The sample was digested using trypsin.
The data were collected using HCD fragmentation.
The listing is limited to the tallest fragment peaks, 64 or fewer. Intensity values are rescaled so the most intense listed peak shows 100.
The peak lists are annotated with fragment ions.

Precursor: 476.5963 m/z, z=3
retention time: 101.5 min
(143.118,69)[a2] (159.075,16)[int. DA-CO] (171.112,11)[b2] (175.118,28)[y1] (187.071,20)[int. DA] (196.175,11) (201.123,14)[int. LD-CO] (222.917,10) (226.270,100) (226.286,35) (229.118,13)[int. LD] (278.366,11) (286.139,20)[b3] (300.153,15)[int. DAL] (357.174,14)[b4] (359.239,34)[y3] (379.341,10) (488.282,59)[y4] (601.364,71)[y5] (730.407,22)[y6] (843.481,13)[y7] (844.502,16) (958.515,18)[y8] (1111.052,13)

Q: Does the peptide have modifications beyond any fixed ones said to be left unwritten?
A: No, none to report.

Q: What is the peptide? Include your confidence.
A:
1. AVDALDLELEALR 99%

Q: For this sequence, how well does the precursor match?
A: Compared with the calculated m/z (476.5962), the error amounts to +0.2 ppm.